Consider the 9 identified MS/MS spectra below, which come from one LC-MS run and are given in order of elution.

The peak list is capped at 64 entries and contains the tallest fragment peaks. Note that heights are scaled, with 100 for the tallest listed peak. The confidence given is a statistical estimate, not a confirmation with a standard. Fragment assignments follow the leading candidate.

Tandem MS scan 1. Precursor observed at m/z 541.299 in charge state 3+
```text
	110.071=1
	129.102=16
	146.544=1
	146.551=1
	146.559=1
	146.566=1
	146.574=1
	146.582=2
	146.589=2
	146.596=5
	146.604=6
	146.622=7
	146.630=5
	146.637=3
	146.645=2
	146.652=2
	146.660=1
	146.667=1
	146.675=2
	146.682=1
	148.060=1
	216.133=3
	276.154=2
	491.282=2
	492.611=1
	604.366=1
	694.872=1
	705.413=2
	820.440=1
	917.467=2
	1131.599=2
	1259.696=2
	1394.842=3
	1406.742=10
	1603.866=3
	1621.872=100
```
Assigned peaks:
148.060  y1 +E
276.154  y2 +K
491.282  y4 +SK
604.366  y5 +L
705.413  y6 +T
820.440  y7 +D
1406.742  y12
216.133  b2 +SK
917.467  b8
1131.599  b10 +TL
694.872  y12-H2O 2+
1621.872  prec
Call: SKKDKNTDTLSKKE (prob. 0.90)
Formula: C67H120N20O26
Calculated mass: 1620.8683 Da
Explained intensity: 64%
Bonds covered: 7 of 13
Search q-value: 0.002
Stretches of unproven order: S1-K2, K3-T7, S11-K12

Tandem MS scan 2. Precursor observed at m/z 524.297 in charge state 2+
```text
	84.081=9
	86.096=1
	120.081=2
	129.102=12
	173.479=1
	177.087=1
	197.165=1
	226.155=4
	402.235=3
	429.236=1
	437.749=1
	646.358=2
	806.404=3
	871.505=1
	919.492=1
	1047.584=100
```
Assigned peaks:
177.087  y2 +SA
402.235  y4 +PK
806.404  y7 +FQE
919.492  y8 +I
646.358  b5
871.505  b7 +PK
1047.584  prec
84.081  Imm-K-NH3
86.096  Imm-L/I
120.081  Imm-F
Call: KIFQEPKSA (prob. 0.90)
Formula: C48H78N12O14
Calculated mass: 1046.5760 Da
Explained intensity: 86%
Bonds covered: 4 of 8
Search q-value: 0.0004
Stretches of unproven order: F3-E5, P6-K7, S8-A9

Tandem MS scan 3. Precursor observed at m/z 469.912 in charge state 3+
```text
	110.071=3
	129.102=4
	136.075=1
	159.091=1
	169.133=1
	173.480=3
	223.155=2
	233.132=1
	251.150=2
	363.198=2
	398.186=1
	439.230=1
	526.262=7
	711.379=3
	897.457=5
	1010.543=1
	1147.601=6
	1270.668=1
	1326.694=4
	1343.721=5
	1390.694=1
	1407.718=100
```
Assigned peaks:
363.198  y3 +TRS
526.262  y4 +Y
711.379  y6 +GK
897.457  y7 +W
1010.543  y8 +I
1147.601  y9 +H
398.186  b3 +M(ox)LH
233.132  a2
1407.718  prec
110.071  Imm-H
136.075  Imm-Y
159.091  Imm-W
Call: M(ox)LHIWGKYTRS (prob. 0.99)
Formula: C64H98N18O16S
Calculated mass: 1406.7129 Da
Explained intensity: 85%
Bonds covered: 6 of 10
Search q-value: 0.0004
Stretches of unproven order: M1-L2, G6-K7, T9-S11

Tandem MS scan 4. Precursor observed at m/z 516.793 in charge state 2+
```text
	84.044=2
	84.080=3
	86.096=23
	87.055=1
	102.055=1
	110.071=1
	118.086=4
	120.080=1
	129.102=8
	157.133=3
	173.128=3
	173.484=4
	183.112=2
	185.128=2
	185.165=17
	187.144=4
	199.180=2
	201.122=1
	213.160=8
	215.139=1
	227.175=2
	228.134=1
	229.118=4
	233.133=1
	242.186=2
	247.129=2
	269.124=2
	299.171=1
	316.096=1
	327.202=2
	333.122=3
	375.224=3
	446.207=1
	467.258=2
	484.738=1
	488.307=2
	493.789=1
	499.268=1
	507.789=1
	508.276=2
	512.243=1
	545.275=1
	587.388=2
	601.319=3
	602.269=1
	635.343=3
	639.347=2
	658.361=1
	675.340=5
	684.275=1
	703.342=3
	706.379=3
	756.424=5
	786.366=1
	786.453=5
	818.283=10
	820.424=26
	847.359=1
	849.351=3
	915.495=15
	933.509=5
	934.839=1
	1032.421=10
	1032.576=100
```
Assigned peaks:
118.086  y1 +V
247.129  y2 +E
375.224  y3 +K
488.307  y4 +L
635.343  y5 +M(ox)
706.379  y6 +A
820.424  y7 +N
933.509  y8 +L
467.258  y8 2+
213.160  b2 +VL
327.202  b3 +N
545.275  b5 +AM(ox)
658.361  b6 +L
786.453  b7 +K
915.495  b8 +E
229.118  y2-H2O
756.424  y7-CH4SO
185.165  a2
507.789  prec-H2O 2+
508.276  prec-NH3 2+
1032.576  prec
299.171  int(LNA)
333.122  int(NAM(ox))
446.207  int(LNAM(ox))
84.044  Imm-E-H2O
84.080  Imm-K-NH3
86.096  Imm-L/I
87.055  Imm-N
102.055  Imm-E
Call: VLNAM(ox)LKEV (prob. 0.99)
Formula: C45H81N11O14S
Calculated mass: 1031.5685 Da
Explained intensity: 73%
Bonds covered: 8 of 8
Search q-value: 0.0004
Stretches of unproven order: none

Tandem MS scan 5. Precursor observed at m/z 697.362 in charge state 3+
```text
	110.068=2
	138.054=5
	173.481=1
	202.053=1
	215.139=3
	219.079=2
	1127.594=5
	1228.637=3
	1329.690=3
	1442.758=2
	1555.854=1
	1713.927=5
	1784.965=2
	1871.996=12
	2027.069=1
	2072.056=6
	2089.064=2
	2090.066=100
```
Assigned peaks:
215.139  y2 +PV
1127.594  y11
1228.637  y12 +T
1329.690  y13 +T
1555.854  y15 +LL
1713.927  y17 +GT
1784.965  y18 +A
1871.996  y19 +S
219.079  b2 +AM(ox)
2090.066  prec
Call: AM(ox)SAGTLLTTPQHTAIGAHPV (prob. 0.90)
Formula: C90H148N26O29S
Calculated mass: 2089.0626 Da
Explained intensity: 87%
Bonds covered: 8 of 20
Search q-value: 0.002
Stretches of unproven order: A1-M2, G5-T6, P11-H19, P20-V21

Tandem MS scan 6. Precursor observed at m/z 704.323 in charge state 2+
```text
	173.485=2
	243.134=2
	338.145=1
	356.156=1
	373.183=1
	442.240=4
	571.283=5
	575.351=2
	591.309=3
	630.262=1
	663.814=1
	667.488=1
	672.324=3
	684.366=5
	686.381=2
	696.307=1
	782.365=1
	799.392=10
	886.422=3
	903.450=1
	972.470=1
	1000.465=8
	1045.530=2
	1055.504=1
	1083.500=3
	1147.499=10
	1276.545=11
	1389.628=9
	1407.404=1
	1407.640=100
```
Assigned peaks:
442.240  b4
571.283  b5 +E
684.366  b6 +L
799.392  b7 +D
886.422  b8 +S
1000.465  b9 +N
1147.499  b10 +M(ox)
1276.545  b11 +E
243.134  y2-H2O
782.365  b7-NH3
1083.500  b10-CH4SO
630.262  b11-NH3 2+
972.470  a9
672.324  prec-CH4SO 2+
1407.640  prec
Call: RIGDELDSNM(ox)EL (prob. 0.99)
Formula: C56H94N16O24S
Calculated mass: 1406.6348 Da
Explained intensity: 84%
Bonds covered: 8 of 11
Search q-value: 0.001
Stretches of unproven order: R1-D4

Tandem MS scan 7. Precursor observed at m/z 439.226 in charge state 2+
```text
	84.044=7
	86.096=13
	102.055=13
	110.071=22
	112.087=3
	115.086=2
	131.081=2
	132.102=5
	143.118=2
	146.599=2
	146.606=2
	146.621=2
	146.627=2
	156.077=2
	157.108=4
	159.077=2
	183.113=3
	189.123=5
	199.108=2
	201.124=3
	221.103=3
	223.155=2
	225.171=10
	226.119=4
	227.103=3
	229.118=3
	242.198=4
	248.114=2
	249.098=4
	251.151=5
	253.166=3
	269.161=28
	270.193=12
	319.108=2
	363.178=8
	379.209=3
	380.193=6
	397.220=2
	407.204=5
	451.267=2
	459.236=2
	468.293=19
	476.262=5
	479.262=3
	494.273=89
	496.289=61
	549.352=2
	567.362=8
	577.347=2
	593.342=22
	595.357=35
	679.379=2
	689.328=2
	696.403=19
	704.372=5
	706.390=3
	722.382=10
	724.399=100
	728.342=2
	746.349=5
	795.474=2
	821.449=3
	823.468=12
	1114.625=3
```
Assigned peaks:
132.102  y1 +L
189.123  y2 +G
159.077  b2 +GT
689.328  b7
746.349  b8 +G
728.342  b8-H2O
131.081  a2
86.096  Imm-L/I
Call: GTVNGM(ox)IGL (prob. 0.90)
Formula: C36H64N10O13S
Calculated mass: 876.4375 Da
Explained intensity: 6%
Bonds covered: 3 of 8
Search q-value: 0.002
Stretches of unproven order: G1-T2, V3-I7
Likely interfering peptide: RLPEVEVPQHL (3+), giving y2 269.161, b2 270.193, y3 397.220, y4 494.273, b4 496.289, y5 593.342, b5 595.357, y6 722.382, b6 724.399, y7 821.449, b7 823.468

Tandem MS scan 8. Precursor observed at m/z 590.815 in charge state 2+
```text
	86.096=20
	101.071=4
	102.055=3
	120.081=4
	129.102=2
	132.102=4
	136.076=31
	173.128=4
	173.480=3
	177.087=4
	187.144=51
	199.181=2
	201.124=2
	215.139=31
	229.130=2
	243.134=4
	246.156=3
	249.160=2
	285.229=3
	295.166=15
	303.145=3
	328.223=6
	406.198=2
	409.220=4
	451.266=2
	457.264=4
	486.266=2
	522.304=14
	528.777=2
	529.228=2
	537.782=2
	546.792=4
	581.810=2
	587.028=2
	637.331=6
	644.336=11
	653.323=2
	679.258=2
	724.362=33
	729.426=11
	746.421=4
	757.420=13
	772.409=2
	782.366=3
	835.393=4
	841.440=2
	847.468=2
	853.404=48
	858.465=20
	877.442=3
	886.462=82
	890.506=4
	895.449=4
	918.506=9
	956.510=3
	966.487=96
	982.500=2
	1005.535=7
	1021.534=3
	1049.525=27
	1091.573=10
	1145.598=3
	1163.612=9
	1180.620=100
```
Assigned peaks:
246.156  y2 +RA
409.220  y3 +Y
522.304  y4 +L
637.331  y5 +D
724.362  y6 +S
853.404  y7 +E
966.487  y8 +L
215.139  b2 +TL
328.223  b3 +L
457.264  b4 +E
772.409  b7 +SDL
1091.573  b9 +YR
229.130  y2-NH3
835.393  y7-H2O
537.782  b9-NH3 2+
187.144  a2
581.810  prec-H2O 2+
1180.620  prec
243.134  int(LE)
86.096  Imm-L/I
102.055  Imm-E
136.076  Imm-Y
Call: TLLESDLYRA (prob. 0.99)
Formula: C52H85N13O18
Calculated mass: 1179.6136 Da
Explained intensity: 62%
Bonds covered: 8 of 9
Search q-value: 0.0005
Stretches of unproven order: T1-L2

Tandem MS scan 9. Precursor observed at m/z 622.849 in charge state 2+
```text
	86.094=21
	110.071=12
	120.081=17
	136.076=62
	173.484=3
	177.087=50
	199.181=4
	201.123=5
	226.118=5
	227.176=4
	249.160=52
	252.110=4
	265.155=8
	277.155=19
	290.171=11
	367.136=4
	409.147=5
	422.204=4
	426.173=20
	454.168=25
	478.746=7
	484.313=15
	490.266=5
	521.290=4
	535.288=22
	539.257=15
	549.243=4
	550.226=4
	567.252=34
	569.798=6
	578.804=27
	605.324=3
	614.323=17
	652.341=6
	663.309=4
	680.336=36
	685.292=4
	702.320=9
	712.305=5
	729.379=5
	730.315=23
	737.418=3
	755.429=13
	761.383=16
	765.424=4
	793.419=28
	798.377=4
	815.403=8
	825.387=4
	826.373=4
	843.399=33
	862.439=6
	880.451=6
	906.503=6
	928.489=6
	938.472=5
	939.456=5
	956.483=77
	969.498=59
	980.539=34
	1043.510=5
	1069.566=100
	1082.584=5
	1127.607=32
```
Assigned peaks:
265.155  y2 +FV
490.266  y4 +PQ
761.383  y7 +PSS
484.313  b4
755.429  b7 +PSS
980.539  b9 +PQ
1127.607  b10 +F
737.418  b7-H2O
120.081  Imm-F
Call: KLLEPSSPQFV (prob. 0.90)
Formula: C58H93N13O17
Calculated mass: 1243.6812 Da
Explained intensity: 14%
Bonds covered: 4 of 10
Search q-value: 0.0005
Stretches of unproven order: K1-E4, P5-S7, P8-Q9
Likely interfering peptide: YLSDNHILISA (2+), giving y2 177.087, b2 277.155, y3 290.171, b6 730.315, b7 843.399, b8 956.483, y9 969.498, b9 1069.566, y10 1082.584

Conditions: Origin (species): Homo sapiens. Recorded for this sample: run type: fraction series; strain: SK-N-MC expressing HLA-A*02:01; material: cells; health: Ewing sarcoma; treatment: untreated; extract: HLA class I peptides (bb7.2 immunoprecipitation); fraction: 2. The experiment did not involve protease digestion of the sample. Note that the instrument was Orbitrap Fusion.